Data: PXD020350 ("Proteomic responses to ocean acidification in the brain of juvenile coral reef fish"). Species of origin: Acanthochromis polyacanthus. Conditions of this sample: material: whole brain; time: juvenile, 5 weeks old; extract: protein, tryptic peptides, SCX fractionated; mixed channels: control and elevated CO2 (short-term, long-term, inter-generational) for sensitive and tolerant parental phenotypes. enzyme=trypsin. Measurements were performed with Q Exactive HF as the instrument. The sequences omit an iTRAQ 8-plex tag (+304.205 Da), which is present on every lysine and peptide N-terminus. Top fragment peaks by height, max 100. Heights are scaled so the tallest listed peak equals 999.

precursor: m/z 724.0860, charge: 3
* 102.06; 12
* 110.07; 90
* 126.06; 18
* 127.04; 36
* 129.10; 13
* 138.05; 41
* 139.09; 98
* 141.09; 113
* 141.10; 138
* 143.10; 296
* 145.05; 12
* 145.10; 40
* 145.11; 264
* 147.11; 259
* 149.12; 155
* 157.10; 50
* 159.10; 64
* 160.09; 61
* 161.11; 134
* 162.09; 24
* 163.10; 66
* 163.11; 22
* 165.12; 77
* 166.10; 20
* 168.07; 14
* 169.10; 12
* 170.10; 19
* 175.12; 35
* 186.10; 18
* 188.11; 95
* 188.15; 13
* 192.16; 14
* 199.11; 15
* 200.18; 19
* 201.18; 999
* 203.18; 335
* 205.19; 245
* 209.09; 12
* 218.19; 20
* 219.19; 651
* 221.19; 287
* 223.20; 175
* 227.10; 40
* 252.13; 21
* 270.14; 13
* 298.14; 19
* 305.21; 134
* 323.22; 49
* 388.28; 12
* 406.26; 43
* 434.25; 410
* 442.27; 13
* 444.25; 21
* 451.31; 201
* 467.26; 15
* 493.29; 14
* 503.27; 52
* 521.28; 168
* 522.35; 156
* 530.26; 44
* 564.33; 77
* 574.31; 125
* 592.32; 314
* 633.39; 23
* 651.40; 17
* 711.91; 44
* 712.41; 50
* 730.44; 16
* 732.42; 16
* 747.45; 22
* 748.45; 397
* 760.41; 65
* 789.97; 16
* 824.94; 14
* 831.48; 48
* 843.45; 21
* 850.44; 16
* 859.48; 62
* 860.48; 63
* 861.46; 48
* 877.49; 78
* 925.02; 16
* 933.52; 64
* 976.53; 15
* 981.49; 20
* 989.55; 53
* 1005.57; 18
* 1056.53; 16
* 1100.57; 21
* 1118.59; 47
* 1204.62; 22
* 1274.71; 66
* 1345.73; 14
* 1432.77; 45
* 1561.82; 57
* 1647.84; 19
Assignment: ESAPATKEPEAK (99%)
Formula: C74[13C]21H160N23[15N]3O30
Monoisotopic mass: 2169.2409 Da
Precursor error: -2.2 ppm
Explained intensity: 32%
Backbone bonds with an ion: 10 of 11
Organism: Acanthochromis polyacanthus
Neutral mass: 2169.236 Da
Order taken from the database: P4-A5
Ions assigned: 451.31 (y1); 522.35 (y2); 651.40 (y3); 748.45 (y4); 877.49 (y5); 789.97 (y9^2); 434.25 (b1); 521.28 (b2); 592.32 (b3); 760.41 (b5); 861.46 (b6); 711.91 (b8^2); 824.94 (b10^2); 860.48 (b11^2); 633.39 (y3-18); 730.44 (y4-18); 859.48 (y5-18); 503.27 (b2-18); 574.31 (b3-18); 843.45 (b6-18); 406.26 (a1); 493.29 (a2); 564.33 (a3); 732.42 (a5); 252.13 (int(PAT-18)); 270.14 (int(PAT)); 298.14 (int(PEA)); 831.48 (int(PATKE)); 102.06 (imm(E)); 305.21 (intact tag); 712.41 (b8^2+i)